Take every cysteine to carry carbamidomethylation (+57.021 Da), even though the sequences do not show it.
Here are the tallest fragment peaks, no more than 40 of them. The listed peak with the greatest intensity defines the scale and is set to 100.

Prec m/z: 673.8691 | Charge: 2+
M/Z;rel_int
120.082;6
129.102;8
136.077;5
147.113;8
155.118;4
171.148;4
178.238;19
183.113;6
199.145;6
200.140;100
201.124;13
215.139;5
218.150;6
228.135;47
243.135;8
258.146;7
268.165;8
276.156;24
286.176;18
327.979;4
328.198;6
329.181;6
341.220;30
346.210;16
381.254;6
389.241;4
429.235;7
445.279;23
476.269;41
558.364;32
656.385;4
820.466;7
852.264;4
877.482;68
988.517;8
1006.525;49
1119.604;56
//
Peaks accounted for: 120.082 -> imm(F), 129.102 -> y1-H2O, 147.113 -> y1, 200.140 -> a2, 201.124 -> y2-NH3, 215.139 -> int(LE-CO), 218.150 -> y2, 228.135 -> b2, 243.135 -> int(LE), 328.198 -> y3-H2O, 329.181 -> y3-NH3, 341.220 -> b3, 346.210 -> y3, 445.279 -> y4, 558.364 -> y5, 820.466 -> y7, 877.482 -> y8, 988.517 -> y9-H2O, 1006.525 -> y9, 1119.604 -> y10
Best candidate: NLLEGFN[+0.9840]LVQAK - 98%
Mods: deamidation on N7 | Formula: C61H99N15O19 | Precursor mass error: -0.4 ppm | Share of listed intensity explained: 75% | Bond coverage: 9 of 11 | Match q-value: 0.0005 | From protein: 39S ribosomal protein L12, mitochondrial (LOC113494754, A0A7E5VL31) | Location: 134-145 | Protein's organism: Trichoplusia ni | Precursor neutral mass: 1345.724 Da

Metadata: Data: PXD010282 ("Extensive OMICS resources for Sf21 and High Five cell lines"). Species in the dataset: Spodoptera frugiperda and Trichoplusia ni. Recorded for this sample: strain: High Five; material: cells; extract: tryptic peptides, high pH reversed-phase prefractionated; method: MaxQuant Andromeda peak list, HCD FTMS. Peptides were produced with trypsin as the protease. The peak lists were processed by MaxQuant, which moves fragments of known charge to their 1+ m/z.